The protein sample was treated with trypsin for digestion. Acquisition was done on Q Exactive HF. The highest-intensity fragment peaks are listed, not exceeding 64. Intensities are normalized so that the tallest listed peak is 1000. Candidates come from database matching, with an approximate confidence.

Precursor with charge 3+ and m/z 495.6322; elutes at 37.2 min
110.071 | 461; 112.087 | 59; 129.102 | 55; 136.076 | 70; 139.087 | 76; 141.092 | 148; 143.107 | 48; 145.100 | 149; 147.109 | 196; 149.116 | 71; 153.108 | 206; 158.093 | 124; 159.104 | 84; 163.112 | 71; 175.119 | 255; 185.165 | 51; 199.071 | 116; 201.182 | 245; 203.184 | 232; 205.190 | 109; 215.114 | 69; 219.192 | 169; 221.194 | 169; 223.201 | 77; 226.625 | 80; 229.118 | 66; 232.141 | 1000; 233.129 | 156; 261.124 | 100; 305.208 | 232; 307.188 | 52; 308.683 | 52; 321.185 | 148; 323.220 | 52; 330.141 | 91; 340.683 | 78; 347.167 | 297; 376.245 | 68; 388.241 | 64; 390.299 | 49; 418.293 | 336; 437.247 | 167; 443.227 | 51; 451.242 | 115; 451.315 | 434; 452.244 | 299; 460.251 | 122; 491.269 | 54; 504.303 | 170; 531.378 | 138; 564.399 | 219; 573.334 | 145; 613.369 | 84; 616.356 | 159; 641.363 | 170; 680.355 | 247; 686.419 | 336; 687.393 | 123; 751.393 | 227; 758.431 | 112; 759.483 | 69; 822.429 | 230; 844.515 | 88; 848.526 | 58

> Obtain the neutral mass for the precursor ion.
1483.875 Da = 3 × (m/z − 1.00728).

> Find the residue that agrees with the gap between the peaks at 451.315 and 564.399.
The match is leucine or isoleucine (L/I): gap 113.084, residue mass 113.084.

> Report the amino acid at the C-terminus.
Lysine, symbol K.

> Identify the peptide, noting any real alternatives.
(+304.21)-M(+15.99)LDAAVIK(+304.21) (confidence 99%)

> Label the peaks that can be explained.
451.315 y1
452.244 b1
680.355 b3
305.208 tag ion
822.429 b5
751.393 b4
564.399 y2
616.356 b3-CH4SO
687.393 b4-CH4SO
758.431 b5-CH4SO

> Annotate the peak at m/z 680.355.
The identity of the m/z 680.355 peak is b3: the first 3 residues (MLD), charge 1+.

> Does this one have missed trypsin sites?
There are none.

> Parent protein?
Serrate RNA effector molecule homolog (SRRT, A0A452E486), residues 249 to 256 (shared; other genes: 3).

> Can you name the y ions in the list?
y1 and y2.